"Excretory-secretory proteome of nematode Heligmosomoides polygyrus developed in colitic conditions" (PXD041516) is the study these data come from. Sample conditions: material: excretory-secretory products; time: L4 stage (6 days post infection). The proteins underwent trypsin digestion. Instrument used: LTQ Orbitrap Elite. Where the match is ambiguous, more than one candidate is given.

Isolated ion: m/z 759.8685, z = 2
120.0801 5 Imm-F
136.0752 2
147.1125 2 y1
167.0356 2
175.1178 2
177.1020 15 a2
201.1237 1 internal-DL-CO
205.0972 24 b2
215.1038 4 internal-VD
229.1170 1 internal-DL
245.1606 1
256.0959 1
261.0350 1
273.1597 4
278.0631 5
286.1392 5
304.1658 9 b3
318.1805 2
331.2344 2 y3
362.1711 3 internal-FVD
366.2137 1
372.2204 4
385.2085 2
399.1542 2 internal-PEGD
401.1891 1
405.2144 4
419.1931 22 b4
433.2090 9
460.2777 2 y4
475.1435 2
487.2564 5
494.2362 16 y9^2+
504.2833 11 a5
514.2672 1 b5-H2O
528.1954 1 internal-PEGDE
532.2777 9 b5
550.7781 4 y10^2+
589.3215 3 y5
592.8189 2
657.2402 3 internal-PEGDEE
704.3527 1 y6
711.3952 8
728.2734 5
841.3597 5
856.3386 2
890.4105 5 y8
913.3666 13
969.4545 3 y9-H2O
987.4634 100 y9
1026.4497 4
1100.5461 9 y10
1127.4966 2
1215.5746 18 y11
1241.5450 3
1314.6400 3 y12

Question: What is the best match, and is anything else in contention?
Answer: GFVDLPEGDEEALK (prob. 0.99)

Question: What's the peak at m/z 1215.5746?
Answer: m/z 1215.5746 is identified as y11, representing the last 11 residues (DLPEGDEEALK), charge 1+.